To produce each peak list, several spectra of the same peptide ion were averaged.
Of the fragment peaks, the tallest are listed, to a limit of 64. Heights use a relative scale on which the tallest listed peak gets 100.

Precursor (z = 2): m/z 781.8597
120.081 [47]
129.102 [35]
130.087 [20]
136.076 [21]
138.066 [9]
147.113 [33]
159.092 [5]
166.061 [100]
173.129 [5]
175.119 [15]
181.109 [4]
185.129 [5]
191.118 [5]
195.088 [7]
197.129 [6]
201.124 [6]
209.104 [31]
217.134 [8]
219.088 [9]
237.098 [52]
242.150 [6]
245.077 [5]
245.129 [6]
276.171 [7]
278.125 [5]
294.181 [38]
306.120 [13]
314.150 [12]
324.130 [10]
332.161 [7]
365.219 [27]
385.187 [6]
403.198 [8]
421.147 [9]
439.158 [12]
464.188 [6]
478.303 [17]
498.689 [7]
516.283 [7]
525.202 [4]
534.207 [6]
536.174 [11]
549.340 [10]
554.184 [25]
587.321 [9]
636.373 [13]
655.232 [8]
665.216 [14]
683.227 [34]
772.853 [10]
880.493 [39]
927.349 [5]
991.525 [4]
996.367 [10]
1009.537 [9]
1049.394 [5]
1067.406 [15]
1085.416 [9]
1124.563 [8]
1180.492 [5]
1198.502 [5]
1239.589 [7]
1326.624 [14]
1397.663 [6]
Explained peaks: [(147.113, "y1"), (294.181, "y2"), (365.219, "y3"), (478.303, "y4"), (549.340, "y5"), (636.373, "y6"), (880.493, "y8"), (1009.537, "y9"), (1124.563, "y10"), (1239.589, "y11"), (1326.624, "y12"), (1397.663, "y13"), (166.061, "b1"), (237.098, "b2"), (324.130, "b3"), (439.158, "b4"), (554.184, "b5"), (683.227, "b6"), (927.349, "b8"), (1085.416, "b10"), (1198.502, "b11"), (129.102, "y1-H2O"), (130.087, "y1-NH3"), (276.171, "y2-H2O"), (991.525, "y9-H2O"), (219.088, "b2-H2O"), (306.120, "b3-H2O"), (421.147, "b4-H2O"), (536.174, "b5-H2O"), (665.216, "b6-H2O"), (996.367, "b9-H2O"), (498.689, "b9-H2O²⁺"), (1067.406, "b10-H2O"), (534.207, "b10-H2O²⁺"), (1180.492, "b11-H2O"), (138.066, "a1"), (209.104, "a2"), (655.232, "a6"), (772.853, "parent-H2O²⁺"), (185.129, "internal AL"), (217.134, "internal PF-CO"), (245.077, "internal DE"), (245.129, "internal PF"), (314.150, "internal PFS-H2O"), (332.161, "internal PFS"), (403.198, "internal PFSA"), (516.283, "internal PFSAL"), (587.321, "internal PFSALA"), (120.081, "imm. F")]
Best candidate: (fo)-HASDDEPFSALAFK (high, 99%)
Modifications: formylation on the N-terminus
Matched intensity: 88%
Protein: Elongation factor G (fusA, P0A6M8)
Organism: Escherichia coli
Stretches of unproven order: P7-F8

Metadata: Source organism: Escherichia coli. Fragmentation type: HCD.